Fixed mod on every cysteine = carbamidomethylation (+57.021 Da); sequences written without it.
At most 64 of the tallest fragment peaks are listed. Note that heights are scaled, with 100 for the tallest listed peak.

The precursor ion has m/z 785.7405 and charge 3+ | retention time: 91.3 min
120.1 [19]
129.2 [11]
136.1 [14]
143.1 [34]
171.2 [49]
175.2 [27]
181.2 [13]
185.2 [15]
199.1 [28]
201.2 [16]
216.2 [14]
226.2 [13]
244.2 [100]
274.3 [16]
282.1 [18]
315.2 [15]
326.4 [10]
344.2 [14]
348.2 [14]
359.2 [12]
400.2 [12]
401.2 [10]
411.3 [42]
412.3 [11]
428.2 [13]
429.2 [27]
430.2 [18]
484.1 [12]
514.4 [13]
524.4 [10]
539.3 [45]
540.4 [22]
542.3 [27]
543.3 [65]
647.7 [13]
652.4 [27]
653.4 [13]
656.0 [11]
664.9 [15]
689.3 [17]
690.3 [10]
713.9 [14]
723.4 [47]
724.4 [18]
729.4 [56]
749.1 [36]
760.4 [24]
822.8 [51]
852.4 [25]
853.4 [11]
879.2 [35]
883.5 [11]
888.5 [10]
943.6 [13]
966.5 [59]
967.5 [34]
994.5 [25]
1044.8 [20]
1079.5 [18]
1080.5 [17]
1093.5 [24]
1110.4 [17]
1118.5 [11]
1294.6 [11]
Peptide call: VAPTTELFAMSQINEAIQHVR, very strong, 99%
Modified residues: none
Mass error: -2.4 ppm
Measured neutral mass: 2354.200 Da
Fragment matches: 120.1 imm. F | 143.1 a2 | 171.2 b2 | 175.2 y1 | 274.3 y2 | 411.3 y3 | 412.3 y3+i | 539.3 y4 | 647.7 y11(2+) | 652.4 y5 | 653.4 y5+i | 723.4 y6 | 724.4 y6+i | 729.4 y19(3+) | 749.1 y13(2+) | 822.8 y14(2+) | 852.4 y7 or b16(2+) | 879.2 y15(2+) | 943.6 y16(2+) | 966.5 y8 | 967.5 y8+i | 1044.8 y18(2+) | 1079.5 y9 | 1093.5 y19(2+) | 1294.6 y11

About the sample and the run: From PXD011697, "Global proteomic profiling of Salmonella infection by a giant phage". Organism of origin: Salmonella phage SPN3US. Conditions of this sample: material: cells; medium: M9CA medium with glucose. Digested with trypsin. Instrument of acquisition: Orbitrap Fusion Lumos. Fragment tolerance: 0.5 m/z.